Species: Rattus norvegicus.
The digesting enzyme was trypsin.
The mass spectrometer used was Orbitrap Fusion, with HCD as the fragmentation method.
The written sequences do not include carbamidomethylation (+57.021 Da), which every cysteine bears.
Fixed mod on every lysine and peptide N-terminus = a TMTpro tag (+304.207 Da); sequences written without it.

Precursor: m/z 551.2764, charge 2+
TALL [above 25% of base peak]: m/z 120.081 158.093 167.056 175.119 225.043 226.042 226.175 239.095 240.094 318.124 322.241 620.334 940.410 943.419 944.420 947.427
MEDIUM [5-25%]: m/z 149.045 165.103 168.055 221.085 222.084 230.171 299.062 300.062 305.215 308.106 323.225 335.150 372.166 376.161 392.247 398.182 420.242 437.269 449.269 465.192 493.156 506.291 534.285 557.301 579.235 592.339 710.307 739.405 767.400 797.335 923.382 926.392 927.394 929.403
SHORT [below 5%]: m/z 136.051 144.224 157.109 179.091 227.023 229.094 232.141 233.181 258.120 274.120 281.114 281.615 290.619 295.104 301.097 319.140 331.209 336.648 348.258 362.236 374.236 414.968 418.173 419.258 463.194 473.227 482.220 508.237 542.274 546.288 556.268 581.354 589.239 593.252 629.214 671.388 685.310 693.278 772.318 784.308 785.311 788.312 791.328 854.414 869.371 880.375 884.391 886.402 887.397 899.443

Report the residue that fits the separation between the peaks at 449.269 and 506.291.
The match is glycine (G): gap 57.022, residue mass 57.021.

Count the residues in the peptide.
Peptide length = 7 residues.

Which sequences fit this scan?
* SGGNFCR - very high, 98%

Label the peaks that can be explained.
y1 (175.119) | y2 (335.150) | y3 (482.220) | y6 (710.307) | b1 (392.247) | b2 (449.269) | b3 (506.291) | b4 (620.334) | b5 (767.400) | y1-H2O (157.109) | y1-NH3 (158.093) | y2-NH3 (318.124) | y3-NH3 (465.192) | y4-NH3 (579.235) | y6-NH3 (693.278) | a4 (592.339) | a5 (739.405) | p-H2O^2 (542.274) | int. GGN (229.094) | int. GNF (319.140) | int. GGNF (376.161) | imm(F) (120.081) | whole tag (305.215)

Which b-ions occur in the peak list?
b1, b2, b3, b4 and b5.

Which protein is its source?
Glutamate receptor ionotropic, NMDA 2B (Grin2b, Q00960), residues 1210 to 1216.

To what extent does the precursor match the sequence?
Compared with the calculated m/z (551.2752), the error amounts to +2.2 ppm.